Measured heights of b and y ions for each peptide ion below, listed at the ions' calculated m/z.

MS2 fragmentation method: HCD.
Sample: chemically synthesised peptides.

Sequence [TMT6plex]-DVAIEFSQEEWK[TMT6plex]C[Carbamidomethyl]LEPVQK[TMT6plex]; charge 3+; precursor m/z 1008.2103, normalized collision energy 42
345.197,100 <b1>
376.276,39 <y1>
444.266,55 <b2>
504.334,34 <y2>
515.303,88 <b3>
603.403,7 <y3>
628.387,37 <b4>
700.456,61 <y4>
730.439,5 <y8^2>
757.429,41 <b5>
823.479,4 <y9^2>
829.498,10 <y5>
904.498,12 <b6>
942.582,3 <y6>
961.009,4 <b12^2>
991.530,6 <b7>
1041.024,2 <b13^2>
1102.613,7 <y7>
1119.588,4 <b8>
1162.088,2 <b15^2>
1248.631,3 <b9>
1377.674,5 <b10>

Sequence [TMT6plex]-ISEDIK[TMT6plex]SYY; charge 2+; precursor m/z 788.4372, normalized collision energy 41
343.254,26 <b1>
430.286,11 <b2>
559.329,13 <b3>
572.853,11 <b6^2>
616.369,6 <b7^2>
674.356,100 <b4>
697.900,2 <b8^2>
787.440,18 <b5>
789.434,19 <y4>
902.518,19 <y5>
1017.545,5 <y6>
1146.588,2 <y7>
1233.620,12 <y8>

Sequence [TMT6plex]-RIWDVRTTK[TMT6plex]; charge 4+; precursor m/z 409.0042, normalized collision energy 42
193.639,23 <b1^2>
250.181,3 <b2^2>
343.221,6 <b3^2>
352.549,4 <b6^3>
367.740,3 <y4^2>
376.276,38 <y1>
386.271,9 <b1>
400.734,100 <b4^2>
417.274,65 <y5^2>
419.914,2 <b8^3>
450.269,7 <b5^2>
474.787,14 <y6^2>
477.323,24 <y2>
567.827,5 <y7^2>
578.371,19 <y3>
624.369,2 <y8^2>
629.367,2 <b8^2>
685.435,3 <b3>
800.462,6 <b4>
899.530,1 <b5>

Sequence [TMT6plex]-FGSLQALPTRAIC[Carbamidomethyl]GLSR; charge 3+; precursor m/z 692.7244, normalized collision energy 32
175.119,82 <y1>
262.151,9 <y2>
377.239,36 <b1>
521.292,18 <b3>
565.809,27 <y10^2>
622.351,18 <y11^2>
634.376,36 <b4>
650.882,36 <b10^2>
657.869,9 <y12^2>
686.401,45 <b11^2>
705.371,18 <y6>
721.898,18 <y13^2>
742.943,27 <b12^2>
762.435,45 <b5>
776.408,27 <y7>
778.440,9 <y14^2>
822.958,18 <b13^2>
833.472,100 <b6>
850.467,64 <y16^2>
851.469,55 <b14^2>
908.011,45 <b15^2>
946.556,45 <b7>
951.527,55 <b16^2>

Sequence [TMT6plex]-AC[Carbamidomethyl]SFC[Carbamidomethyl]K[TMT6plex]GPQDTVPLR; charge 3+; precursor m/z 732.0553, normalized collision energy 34
175.119,78 <y1>
301.207,22 <b1>
385.256,44 <y3>
461.238,11 <b2>
585.372,100 <y5>
606.817,33 <b6^2>
635.328,22 <b7^2>
695.338,11 <b4>
747.884,11 <b9^2>
805.397,100 <b10^2>
855.921,33 <b11^2>
905.455,22 <b12^2>
947.479,11 <y14^2>
982.532,22 <y9>
1010.523,11 <b14^2>

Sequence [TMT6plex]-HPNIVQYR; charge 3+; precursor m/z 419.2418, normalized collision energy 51
175.119,51 <y1>
184.118,7 <b1^2>
232.645,2 <b2^2>
289.666,8 <b3^2>
338.182,12 <y2>
367.229,100 <b1>
464.282,2 <b2>
466.241,10 <y3>
565.309,8 <y4>
578.325,6 <b3>
678.393,2 <y5>
792.436,2 <y6>

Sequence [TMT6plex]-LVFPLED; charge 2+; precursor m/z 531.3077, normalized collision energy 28
134.045,5 <y1>
263.087,10 <y2>
343.254,3 <b1>
442.323,19 <b2>
473.224,6 <y4>
589.391,100 <b3>
686.444,2 <b4>
799.528,47 <b5>
928.570,2 <b6>

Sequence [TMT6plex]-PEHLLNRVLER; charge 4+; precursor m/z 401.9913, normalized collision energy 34
175.119,22 <y1>
297.166,32 <b3^2>
304.162,4 <y2>
327.223,1 <b1>
336.711,2 <y5^2>
353.708,6 <b4^2>
363.884,3 <b7^3>
383.900,14 <y9^3>
393.733,17 <y6^2>
396.907,1 <b8^3>
410.250,2 <b5^2>
417.246,10 <y3>
450.275,100 <y7^2>
456.266,81 <b2>
467.271,2 <b6^2>
477.615,1 <b10^3>
506.817,90 <y8^2>
516.314,7 <y4>
575.346,9 <y9^2>
593.324,19 <b3>
639.867,3 <y10^2>

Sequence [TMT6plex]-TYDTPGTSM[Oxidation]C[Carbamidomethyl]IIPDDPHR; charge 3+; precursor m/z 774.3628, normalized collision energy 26
175.119,4 <y1>
368.672,20 <y6^2>
409.231,27 <y3>
425.214,6 <y7^2>
524.258,8 <y4>
561.772,2 <y9^2>
609.308,13 <b3>
635.289,12 <y10^2>
639.284,3 <y5>
678.805,5 <y11^2>
710.356,37 <b4>
729.329,1 <y12^2>
736.337,100 <y6>
806.366,6 <y14^2>
849.421,34 <y7>
856.890,2 <y15^2>
864.430,6 <b6>
962.505,8 <y8>
965.478,13 <b7>
1052.510,8 <b8>
1122.536,8 <y9>
1199.545,2 <b9>
1269.571,4 <y10>
1359.576,3 <b10>
1472.660,2 <b11>
1585.744,2 <b12>

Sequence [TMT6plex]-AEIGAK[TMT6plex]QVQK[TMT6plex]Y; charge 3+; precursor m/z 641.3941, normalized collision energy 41
182.081,4 <y1>
301.207,39 <b1>
430.250,100 <b2>
514.829,25 <b6^2>
539.339,42 <y2>
543.334,35 <b3>
578.858,42 <b7^2>
600.355,37 <b4>
626.395,10 <y6^2>
628.392,21 <b8^2>
661.913,3 <y7^2>
667.398,45 <y3>
671.393,31 <b5>
690.424,25 <y8^2>
692.422,26 <b9^2>
746.966,20 <y9^2>
766.466,36 <y4>
811.488,11 <y10^2>
894.525,30 <y5>
1028.651,6 <b6>
1156.709,6 <b7>
1255.777,5 <b8>
1379.841,7 <y8>
1383.836,4 <b9>

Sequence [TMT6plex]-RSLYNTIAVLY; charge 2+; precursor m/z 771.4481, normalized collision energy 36
182.081,5 <y1>
295.165,8 <y2>
386.271,1 <b1>
432.250,5 <b5^2>
482.774,39 <b6^2>
539.316,45 <b7^2>
574.835,100 <b8^2>
624.369,16 <b9^2>
680.911,2 <b10^2>
749.451,1 <b4>
863.494,3 <b5>
964.541,14 <b6>
1077.625,7 <b7>
1148.662,24 <b8>
1247.731,9 <b9>

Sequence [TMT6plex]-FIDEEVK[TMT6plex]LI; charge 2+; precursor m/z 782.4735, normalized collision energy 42
377.239,100 <b1>
490.323,29 <b2>
602.444,35 <y3>
605.350,90 <b3>
660.384,26 <b7^2>
701.512,19 <y4>
716.926,3 <b8^2>
734.392,34 <b4>
830.555,7 <y5>
863.435,72 <b5>
959.597,14 <y6>
962.503,29 <b6>
1074.624,9 <y7>
1187.708,8 <y8>